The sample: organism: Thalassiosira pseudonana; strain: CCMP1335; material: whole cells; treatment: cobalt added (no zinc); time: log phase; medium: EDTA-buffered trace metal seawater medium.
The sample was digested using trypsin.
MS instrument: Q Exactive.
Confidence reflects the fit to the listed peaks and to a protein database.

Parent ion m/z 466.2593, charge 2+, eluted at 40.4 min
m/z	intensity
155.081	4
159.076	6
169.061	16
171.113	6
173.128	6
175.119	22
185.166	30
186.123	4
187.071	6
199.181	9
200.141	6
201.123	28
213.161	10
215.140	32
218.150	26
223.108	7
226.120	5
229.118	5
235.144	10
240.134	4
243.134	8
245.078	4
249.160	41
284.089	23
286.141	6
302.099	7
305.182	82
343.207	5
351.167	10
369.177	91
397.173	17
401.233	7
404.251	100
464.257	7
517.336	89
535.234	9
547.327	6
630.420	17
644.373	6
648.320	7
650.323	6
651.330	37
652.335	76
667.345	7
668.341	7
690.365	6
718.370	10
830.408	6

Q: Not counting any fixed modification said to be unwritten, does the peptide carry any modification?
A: No, nothing to report.

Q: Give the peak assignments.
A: 218.150 (y2 +AK) | 305.182 (y3 +S) | 404.251 (y4 +V) | 517.336 (y5 +I) | 630.420 (y6 +I) | 187.071 (b2 +EG) | 302.099 (b3 +D) | 200.141 (y2-H2O) | 201.123 (y2-NH3) | 169.061 (b2-H2O) | 284.089 (b3-H2O) | 397.173 (b4-H2O) | 159.076 (a2) | 185.166 (int(IV-CO)) | 213.161 (int(IV)) | 229.118 (int(DI)) | 286.141 (int(GDI))

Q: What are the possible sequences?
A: EGDIIVSAK, 0.99